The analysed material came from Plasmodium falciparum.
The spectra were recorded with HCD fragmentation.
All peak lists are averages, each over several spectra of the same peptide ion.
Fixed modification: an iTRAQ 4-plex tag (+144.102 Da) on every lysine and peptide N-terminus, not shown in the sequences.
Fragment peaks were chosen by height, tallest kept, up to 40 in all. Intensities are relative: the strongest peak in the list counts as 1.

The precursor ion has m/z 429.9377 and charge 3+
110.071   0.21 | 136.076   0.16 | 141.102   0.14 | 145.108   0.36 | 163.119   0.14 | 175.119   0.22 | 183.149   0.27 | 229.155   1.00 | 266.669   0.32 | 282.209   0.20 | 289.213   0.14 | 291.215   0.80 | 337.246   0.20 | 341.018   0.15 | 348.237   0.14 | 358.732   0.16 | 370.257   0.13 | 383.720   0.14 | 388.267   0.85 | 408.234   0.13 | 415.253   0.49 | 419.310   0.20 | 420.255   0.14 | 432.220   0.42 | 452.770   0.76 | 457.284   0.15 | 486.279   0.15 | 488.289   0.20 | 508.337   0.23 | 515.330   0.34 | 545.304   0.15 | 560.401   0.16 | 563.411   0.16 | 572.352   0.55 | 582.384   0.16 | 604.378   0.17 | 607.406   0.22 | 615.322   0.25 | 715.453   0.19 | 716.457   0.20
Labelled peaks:
y1 175.119
y3 560.401
y4^2 337.246
y7^2 515.330
b3 486.279
b4 615.322
y6-NH3^2 457.284
cleaved tag 145.108
Likeliest peptide: NVQEIIKR (fairly high, 90%)
Modified residues: only the fixed ones
Matched intensity: 16%
Cleavages seen: 5 of 7
Residues whose order the peaks leave open: V2-Q3, I6-K7